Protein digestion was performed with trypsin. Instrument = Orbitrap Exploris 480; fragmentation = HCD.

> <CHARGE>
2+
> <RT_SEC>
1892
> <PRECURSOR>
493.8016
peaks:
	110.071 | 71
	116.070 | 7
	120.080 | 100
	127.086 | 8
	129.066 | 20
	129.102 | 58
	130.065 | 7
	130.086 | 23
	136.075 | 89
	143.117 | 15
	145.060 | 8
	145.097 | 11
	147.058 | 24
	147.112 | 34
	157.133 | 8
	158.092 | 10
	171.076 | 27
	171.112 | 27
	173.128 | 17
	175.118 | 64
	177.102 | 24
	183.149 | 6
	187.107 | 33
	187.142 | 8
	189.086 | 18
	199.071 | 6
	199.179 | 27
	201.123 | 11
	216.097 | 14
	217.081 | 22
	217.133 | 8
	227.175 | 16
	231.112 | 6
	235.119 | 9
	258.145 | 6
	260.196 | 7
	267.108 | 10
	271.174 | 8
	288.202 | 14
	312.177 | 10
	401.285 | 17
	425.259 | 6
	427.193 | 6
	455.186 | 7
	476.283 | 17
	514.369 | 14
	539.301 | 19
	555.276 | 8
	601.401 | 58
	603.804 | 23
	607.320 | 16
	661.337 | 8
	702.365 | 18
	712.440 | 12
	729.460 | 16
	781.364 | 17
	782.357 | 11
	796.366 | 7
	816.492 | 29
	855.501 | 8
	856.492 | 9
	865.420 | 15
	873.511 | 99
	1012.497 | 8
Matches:
#1 IGSQSILLR (99%)
Calculated monoisotopic mass: 985.5920 Da
Precursor mass error: -3.4 ppm
Neutral mass: 985.589 Da
Residues the ladder does not order: none
Matched peaks:
- y1 +R, 175.118
- y2 +L, 288.202
- y3 +L, 401.285
- y4 +I, 514.369
- y5 +S, 601.401
- y6 +Q, 729.460
- y7 +S, 816.492
- y8 +G, 873.511
- b2 +IG, 171.112
- b3 +S, 258.145
- y1-17, 158.092
- y2-17, 271.174
- y6-17, 712.440
- y8-18, 855.501
- y8-17, 856.492
- a2, 143.117